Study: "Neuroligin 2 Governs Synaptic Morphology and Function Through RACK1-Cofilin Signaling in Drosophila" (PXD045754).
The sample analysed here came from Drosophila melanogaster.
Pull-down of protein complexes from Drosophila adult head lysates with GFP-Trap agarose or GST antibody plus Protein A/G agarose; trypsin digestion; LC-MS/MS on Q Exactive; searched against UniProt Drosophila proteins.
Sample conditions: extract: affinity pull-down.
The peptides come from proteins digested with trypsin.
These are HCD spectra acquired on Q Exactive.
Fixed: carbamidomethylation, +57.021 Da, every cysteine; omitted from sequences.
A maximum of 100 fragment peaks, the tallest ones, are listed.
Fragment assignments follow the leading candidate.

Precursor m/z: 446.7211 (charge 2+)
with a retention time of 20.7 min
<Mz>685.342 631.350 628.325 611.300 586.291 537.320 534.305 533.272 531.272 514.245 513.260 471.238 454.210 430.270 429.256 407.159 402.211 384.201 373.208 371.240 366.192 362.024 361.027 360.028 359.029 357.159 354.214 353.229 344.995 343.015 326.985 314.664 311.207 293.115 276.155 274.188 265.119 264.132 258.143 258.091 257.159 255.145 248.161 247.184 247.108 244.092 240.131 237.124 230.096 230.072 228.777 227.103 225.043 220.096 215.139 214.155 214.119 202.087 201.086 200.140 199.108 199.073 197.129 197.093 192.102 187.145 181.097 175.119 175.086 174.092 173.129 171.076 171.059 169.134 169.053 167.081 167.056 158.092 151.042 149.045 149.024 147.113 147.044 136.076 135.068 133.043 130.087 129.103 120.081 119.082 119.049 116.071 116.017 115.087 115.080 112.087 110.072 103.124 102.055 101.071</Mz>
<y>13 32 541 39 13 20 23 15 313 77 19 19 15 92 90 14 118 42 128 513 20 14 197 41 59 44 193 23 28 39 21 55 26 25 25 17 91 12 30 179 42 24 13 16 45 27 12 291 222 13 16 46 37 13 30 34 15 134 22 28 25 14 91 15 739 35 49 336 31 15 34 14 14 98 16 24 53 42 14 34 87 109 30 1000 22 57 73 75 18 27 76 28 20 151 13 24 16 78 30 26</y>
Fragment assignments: y1 at 175.119, y2 at 274.188, y3 at 371.240, y4 at 531.272, y5 at 628.325, y5^2+ at 314.664, b2 at 265.119, y1-NH3 at 158.092, y2-NH3 at 257.159, y3-H2O at 353.229, y3-NH3 at 354.214, y4-H2O at 513.260, y4-NH3 at 514.245, y5-NH3 at 611.300, b2-H2O at 247.108, a2 at 237.124, internal PV-CO at 169.134, internal TP-H2O at 181.097, internal PV at 197.129, internal TP at 199.108, internal PC-CO at 230.096, internal PC at 258.091, internal CPV at 357.159, internal PCPV at 454.210, imm. R-NH3 at 112.087, imm. C(cam) at 133.043, imm. Y at 136.076
Possible sequences:
1) YTPCPVR (0.98)
Precursor error: +0.4 ppm; Protein: RE56164p (Npc2g, Q8IGP0); Protein positions: 115-121; Protein's organism: Drosophila melanogaster; Residues the ladder does not order: Y1-T2